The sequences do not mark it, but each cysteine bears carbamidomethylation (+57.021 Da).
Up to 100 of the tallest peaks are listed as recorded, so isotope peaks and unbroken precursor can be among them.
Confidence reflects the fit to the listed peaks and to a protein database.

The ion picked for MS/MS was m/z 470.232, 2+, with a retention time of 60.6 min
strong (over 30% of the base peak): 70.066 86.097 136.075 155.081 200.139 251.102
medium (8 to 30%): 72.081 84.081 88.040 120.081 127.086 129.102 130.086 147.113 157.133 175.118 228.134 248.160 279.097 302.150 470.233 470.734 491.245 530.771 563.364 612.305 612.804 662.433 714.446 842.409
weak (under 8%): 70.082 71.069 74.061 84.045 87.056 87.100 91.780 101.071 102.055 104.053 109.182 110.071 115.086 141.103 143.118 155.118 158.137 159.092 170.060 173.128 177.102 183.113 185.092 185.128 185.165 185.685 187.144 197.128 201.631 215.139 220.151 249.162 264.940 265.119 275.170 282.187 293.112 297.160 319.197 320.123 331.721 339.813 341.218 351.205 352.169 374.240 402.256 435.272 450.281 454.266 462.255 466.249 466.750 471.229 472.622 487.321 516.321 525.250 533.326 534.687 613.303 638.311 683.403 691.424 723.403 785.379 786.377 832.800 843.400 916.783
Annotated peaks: 147.113 y_1 | 248.160 y_2 | 319.197 y_3 | 491.245 y_5 | 638.311 y_6 | 785.379 y_7 | 842.409 y_8 | 155.081 b_2 | 302.150 b_3 | 129.102 y_1-H2O | 130.086 y_1-NH3 | 127.086 a_2 | 470.233 prec(2+) | 320.123 internal FGD | 70.066 Imm-P | 74.061 Imm-T | 84.081 Imm-K-NH3 | 88.040 Imm-D | 120.081 Imm-F | 71.069 Imm-P M+1 | 249.162 y_2 M+1 | 470.734 prec(2+) M+1 | 786.377 y_7 M+1
Putative IDs:
1) PGFFGDATK, probability 99%
PTMs: none; Calculated monoisotopic mass: 938.4498 Da; Explained intensity: 37%; Backbone bonds with an ion: 7 of 8; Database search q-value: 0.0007; Protein's organism: Mus musculus; Observed mass: 938.449 Da; Order not shown by the fragments: G5-D6

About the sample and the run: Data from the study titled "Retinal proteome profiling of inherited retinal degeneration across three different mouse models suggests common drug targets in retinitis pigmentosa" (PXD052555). Source organism: Mus musculus. Experimental condition: material: retina; genotype: Pde6b rd10 homozygous; health: retinitis pigmentosa model; time: postnatal day 38; setting: dark rearing to postnatal day 28, then cyclic light rearing for 9 days; sex: male. Proteolysis: trypsin. Instrument: Q Exactive (fragmentation by HCD).